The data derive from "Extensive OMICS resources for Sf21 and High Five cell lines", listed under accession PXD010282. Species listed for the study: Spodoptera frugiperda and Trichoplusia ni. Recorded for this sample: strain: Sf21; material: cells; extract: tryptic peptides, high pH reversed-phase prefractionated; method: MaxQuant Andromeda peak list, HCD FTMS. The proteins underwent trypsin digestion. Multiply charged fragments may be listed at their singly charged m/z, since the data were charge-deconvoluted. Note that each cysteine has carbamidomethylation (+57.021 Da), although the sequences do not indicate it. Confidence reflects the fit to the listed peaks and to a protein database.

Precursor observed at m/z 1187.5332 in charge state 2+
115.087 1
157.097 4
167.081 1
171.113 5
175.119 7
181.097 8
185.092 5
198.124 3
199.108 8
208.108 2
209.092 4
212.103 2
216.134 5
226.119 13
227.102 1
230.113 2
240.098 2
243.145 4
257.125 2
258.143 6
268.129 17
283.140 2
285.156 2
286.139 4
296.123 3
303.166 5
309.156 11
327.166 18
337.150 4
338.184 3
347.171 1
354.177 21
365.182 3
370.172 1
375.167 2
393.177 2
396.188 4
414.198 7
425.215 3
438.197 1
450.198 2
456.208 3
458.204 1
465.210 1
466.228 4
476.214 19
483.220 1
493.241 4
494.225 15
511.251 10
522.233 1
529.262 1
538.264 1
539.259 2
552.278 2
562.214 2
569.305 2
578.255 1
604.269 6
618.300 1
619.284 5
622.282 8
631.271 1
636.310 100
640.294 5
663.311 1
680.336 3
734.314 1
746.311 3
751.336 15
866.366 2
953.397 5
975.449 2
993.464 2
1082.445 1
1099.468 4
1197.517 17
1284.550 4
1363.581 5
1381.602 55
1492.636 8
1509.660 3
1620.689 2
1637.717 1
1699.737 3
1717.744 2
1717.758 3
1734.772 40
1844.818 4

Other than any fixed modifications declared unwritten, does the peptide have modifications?
No, none to report.

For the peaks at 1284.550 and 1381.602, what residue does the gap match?
The separation is 97.052, consistent with proline (P) at residue mass 97.053.

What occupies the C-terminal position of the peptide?
That is arginine (R).

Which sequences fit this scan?
EPSPTQPQQPSPFSDDPNSYR
Chance of being right: 99%

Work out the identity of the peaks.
[(157.097, "PS-28 internal"), (167.081, "PS-18 internal"), (175.119, "y1"), (185.092, "PS internal"), (198.124, "QP-28 internal"), (199.108, "a2"), (209.092, "b2-18"), (212.103, "PN internal"), (226.119, "QP internal"), (227.102, "b2"), (230.113, "TQ internal"), (257.125, "QQ internal"), (286.139, "a3"), (296.123, "b3-18"), (309.156, "PTQ-18 internal"), (327.166, "PTQ internal"), (338.184, "y2"), (354.177, "QPQ internal"), (393.177, "b4-18"), (414.198, "SPTQ internal"), (425.215, "y3"), (494.225, "b5-18"), (511.251, "PSPTQ internal"), (522.233, "y4-17"), (538.264, "PQQPS internal"), (539.259, "y4"), (552.278, "PTQPQ internal"), (562.214, "PFSDD internal"), (618.300, "y5-18"), (619.284, "y5-17"), (622.282, "b6-18"), (631.271, "PSPFSD internal"), (636.310, "y5"), (640.294, "b6"), (680.336, "PTQPQQ internal"), (734.314, "y6-17"), (751.336, "y6"), (866.366, "y7"), (953.397, "y8"), (975.449, "b9-18"), (993.464, "b9"), (1082.445, "y9-18"), (1197.517, "y10"), (1284.550, "y11"), (1363.581, "y12-18"), (1381.602, "y12"), (1492.636, "y13-17"), (1509.660, "y13"), (1620.689, "y14-17"), (1637.717, "y14"), (1717.744, "y15-17"), (1734.772, "y15"), (1844.818, "y16-18")]

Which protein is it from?
ubiquitinyl hydrolase 1 (LOC118272930, A0A9R0D9M9, Spodoptera frugiperda), residues 712 to 732; number of other genes with the same peptide: 1.

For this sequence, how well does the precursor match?
That is an error of +0.4 ppm, since the calculated m/z is 1187.5327.